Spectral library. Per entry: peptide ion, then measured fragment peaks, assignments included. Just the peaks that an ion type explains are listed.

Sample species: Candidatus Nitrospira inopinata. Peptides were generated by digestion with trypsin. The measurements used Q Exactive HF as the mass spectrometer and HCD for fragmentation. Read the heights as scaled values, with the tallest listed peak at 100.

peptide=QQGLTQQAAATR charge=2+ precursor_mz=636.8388
1144.609(2) y11 | 1016.550(56) y10 | 959.528(9) y9 | 846.444(60) y8 | 829.417(4) y8-NH3 | 828.432(3) y8-H2O | 745.396(32) y7 | 728.370(10) y7-NH3 |
727.387(2) y7-H2O | 627.832(100) p-H2O++ | 617.338(34) y6 | 600.311(5) y6-NH3 | 599.325(2) y6-H2O | 511.252(10) b5-NH3 | 510.269(3) b5-H2O | 489.279(29) y5 |
418.242(18) y4 | 410.204(7) b4-NH3 | 409.220(7) b4-H2O | 364.197(6) y7-H2O++ | 358.172(2) int(TQQ) | 347.204(15) y3 | 330.178(2) y3-NH3 | 314.146(4) b3 |
297.120(37) b3-NH3 | 296.136(7) b3-H2O | 276.167(10) y2 | 272.161(5) int(GLT) | 259.141(3) y2-NH3 | 257.125(10) b2 | 254.151(5) int(GLT-H2O) | 240.098(22) b2-NH3 |
239.114(22) b2-H2O | 230.114(6) int(TQ) | 215.140(3) int(LT) | 212.104(5) int(TQ-H2O) | 175.119(21) y1 | 158.093(3) y1-NH3 | 101.072(14) a1
Certainty: very high, 99%

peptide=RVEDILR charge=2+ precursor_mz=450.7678
744.426(11) y6 | 726.415(12) b6 | 698.422(7) a6 | 645.358(9) y5 | 613.332(24) b5 | 596.306(5) b5-NH3 | 516.315(7) y4 | 500.247(59) b4 |
483.221(15) b4-NH3 | 442.255(53) p-NH3++ | 401.288(45) y3 | 385.220(6) b3 | 288.204(8) y2 | 271.177(11) y2-NH3 | 227.176(4) int(IL) | 199.181(9) int(IL-CO) |
175.119(100) y1 | 158.093(21) y1-NH3 | 157.109(8) y1-H2O | 112.087(13) immonium R-NH3 | 88.040(4) immonium D | 86.097(72) immonium L/I | 84.045(4) immonium E-H2O | 72.082(21) immonium V
Certainty: very high, 99%

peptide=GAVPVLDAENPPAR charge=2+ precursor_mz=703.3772
1178.619(71) y11 | 1081.565(25) y10 | 982.496(100) y9 | 869.411(67) y8 | 754.385(43) y7 | 683.348(18) y6 | 625.322(5) int(PVLDAE) | 589.813(40) y11++ |
580.809(3) y11-H2O++ | 554.306(25) y5 | 537.278(3) y5-NH3 | 496.277(4) int(PVLDA) | 491.752(2) y9++ | 440.262(55) y4 | 425.240(16) int(PVLD) | 424.259(3) b5 |
423.235(9) y4-NH3 | 343.210(5) y3 | 325.187(7) b4 | 310.213(15) int(PVL) | 297.193(3) a4 | 296.197(2) int(VPV) | 228.135(11) b3 | 212.104(2) int(NP) |
197.129(71) int(VP) | 175.119(9) y1 | 169.134(83) int(VP-CO) | 129.066(4) b2 | 101.072(2) a2
Certainty: very high, 99%

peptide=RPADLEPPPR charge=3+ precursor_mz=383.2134
682.353(17) b6 | 654.358(14) a6 | 577.310(8) y5-H2O | 553.310(45) b5 | 525.316(4) a5 | 466.278(94) y4 | 449.250(3) y4-NH3 | 440.226(100) b4 |
423.199(4) b4-NH3 | 369.225(40) y3 | 352.199(8) y3-NH3 | 351.215(5) y3-H2O | 325.199(5) b3 | 272.172(15) y2 | 255.146(3) y2-NH3 | 254.162(4) b2 |
233.643(40) y4++ | 195.113(5) int(PP) | 185.116(5) y3++ | 175.119(25) y1 | 158.093(2) y1-NH3 | 157.109(4) y1-H2O | 112.088(5) immonium R-NH3 | 102.056(53) immonium E |
88.040(2) immonium D | 86.097(38) immonium L/I | 84.045(34) immonium E-H2O
Certainty: very high, 99%